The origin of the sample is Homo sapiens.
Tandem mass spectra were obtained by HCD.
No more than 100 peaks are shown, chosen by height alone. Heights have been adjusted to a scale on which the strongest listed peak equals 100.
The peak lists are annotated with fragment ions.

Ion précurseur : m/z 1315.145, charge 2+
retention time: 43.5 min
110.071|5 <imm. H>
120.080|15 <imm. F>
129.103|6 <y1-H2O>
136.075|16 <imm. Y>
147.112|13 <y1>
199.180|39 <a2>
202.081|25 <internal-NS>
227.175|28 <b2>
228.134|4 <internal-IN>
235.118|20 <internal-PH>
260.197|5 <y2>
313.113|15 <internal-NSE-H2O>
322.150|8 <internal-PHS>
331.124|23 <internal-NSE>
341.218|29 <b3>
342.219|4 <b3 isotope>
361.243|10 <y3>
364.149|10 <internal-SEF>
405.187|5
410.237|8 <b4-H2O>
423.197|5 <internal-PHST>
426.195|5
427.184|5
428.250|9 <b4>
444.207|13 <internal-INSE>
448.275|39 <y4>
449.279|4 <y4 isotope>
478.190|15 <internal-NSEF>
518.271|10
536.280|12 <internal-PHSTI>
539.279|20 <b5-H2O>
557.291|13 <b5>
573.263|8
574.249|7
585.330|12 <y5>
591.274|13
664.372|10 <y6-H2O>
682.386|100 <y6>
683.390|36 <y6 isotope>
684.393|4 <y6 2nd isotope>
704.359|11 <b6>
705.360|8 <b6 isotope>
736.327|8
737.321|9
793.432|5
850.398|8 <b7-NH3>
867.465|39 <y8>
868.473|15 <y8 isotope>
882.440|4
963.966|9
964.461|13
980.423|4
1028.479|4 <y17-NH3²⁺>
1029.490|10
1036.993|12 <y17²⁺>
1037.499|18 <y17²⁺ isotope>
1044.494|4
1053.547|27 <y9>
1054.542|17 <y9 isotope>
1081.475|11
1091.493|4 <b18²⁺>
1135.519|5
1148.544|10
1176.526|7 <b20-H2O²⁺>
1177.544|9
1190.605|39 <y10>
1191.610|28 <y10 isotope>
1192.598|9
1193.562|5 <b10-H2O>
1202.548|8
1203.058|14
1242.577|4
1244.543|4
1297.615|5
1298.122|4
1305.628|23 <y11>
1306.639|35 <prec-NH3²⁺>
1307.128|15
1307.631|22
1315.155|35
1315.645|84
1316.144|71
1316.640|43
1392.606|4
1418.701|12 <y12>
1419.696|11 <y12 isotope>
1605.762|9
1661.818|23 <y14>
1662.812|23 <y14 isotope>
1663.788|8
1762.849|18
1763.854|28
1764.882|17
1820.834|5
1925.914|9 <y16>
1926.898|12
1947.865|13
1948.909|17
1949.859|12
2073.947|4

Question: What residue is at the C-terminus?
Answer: Lysine (K)

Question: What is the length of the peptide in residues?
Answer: 22 residues in total.

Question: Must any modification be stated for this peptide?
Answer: None.

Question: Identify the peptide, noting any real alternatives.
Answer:
1. LINSEFYTGWLDHWGQPHSTIK [99%]

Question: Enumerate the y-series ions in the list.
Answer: y1, y2, y3, y4, y5, y6, y8, y9, y10, y11, y12, y14, y16 and y17.

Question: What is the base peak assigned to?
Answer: At m/z 682.386: y6, corresponding to the last 6 residues (PHSTIK), charge 1+.

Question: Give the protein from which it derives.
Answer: Beta-galactosidase (GLB1, P16278), residues 264 to 285.

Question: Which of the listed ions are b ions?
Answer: b2, b3, b4, b5, b6 and b18.